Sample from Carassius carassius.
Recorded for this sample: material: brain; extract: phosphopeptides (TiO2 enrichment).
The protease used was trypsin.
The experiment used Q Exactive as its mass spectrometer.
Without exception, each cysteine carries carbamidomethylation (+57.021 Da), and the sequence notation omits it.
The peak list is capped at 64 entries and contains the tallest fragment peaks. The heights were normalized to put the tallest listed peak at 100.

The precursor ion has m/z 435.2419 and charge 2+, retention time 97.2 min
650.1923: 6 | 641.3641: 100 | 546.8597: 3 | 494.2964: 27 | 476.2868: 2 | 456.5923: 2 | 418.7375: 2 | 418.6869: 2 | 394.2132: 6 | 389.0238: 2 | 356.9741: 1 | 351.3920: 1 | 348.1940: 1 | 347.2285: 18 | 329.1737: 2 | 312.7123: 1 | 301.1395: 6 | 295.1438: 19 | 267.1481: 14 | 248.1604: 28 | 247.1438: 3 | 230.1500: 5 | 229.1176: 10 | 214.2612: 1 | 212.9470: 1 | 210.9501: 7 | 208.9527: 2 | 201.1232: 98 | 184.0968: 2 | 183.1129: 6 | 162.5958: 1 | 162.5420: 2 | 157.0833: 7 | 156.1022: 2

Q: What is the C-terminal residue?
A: K = lysine.

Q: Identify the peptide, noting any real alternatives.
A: DLFFVTK, 95%

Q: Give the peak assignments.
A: a2 at 201.1232, b2 at 229.1176, y2-H2O at 230.1500, int. FV at 247.1438, y2 at 248.1604, int. FF-CO at 267.1481, int. FF at 295.1438, y3 at 347.2285, a3 at 348.1940, int. FFV at 394.2132, y4-H2O at 476.2868, y4 at 494.2964, y5 at 641.3641

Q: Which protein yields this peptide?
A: Disabled homolog 2-interacting protein isoform X1 (dab2ipa, A0A6P6PWY3, Carassius auratus), residues 773 to 779; it is shared, with other genes numbering 4.

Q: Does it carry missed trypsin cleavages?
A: None.